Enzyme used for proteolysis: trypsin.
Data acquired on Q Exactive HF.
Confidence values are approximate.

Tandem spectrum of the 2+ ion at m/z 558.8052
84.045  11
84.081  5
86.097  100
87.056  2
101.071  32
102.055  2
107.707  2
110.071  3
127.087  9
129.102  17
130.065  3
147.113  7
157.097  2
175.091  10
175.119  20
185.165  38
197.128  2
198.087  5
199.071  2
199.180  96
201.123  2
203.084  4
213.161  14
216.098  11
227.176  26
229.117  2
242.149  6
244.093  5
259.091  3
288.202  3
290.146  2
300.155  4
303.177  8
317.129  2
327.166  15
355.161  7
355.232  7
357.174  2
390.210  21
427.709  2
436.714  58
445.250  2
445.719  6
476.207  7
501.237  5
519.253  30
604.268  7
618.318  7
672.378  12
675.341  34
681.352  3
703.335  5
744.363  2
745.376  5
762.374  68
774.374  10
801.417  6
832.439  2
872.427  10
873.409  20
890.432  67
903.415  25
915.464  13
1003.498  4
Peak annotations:
y1 +R	175.119
y3 +GA	303.177
y4 +S	390.210
y5 +E	519.253
y6 +V	618.318
y7 +G	675.341
y8 +S	762.374
y9 +Q	890.432
y9^2+	445.719
b2 +LI	227.176
b3 +Q	355.232
y5-H2O	501.237
y8-H2O	744.363
y9-H2O	872.427
y9-NH3	873.409
y9-H2O^2+	436.714
a2	199.180
int. GV-CO	129.102
int. GV	157.097
int. QS-H2O	198.087
int. VE-CO	201.123
int. QS	216.098
int. VE	229.117
int. IQ	242.149
E-H2O immonium	84.045
L/I immonium	86.097
Q immonium	101.071
E immonium	102.055
Peptide: LIQSGVESGAR
Estimated probability: 99%
Mods: none | Error: +2.1 ppm | Bond coverage: 8 of 10 | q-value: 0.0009 | Neutral mass: 1115.596 Da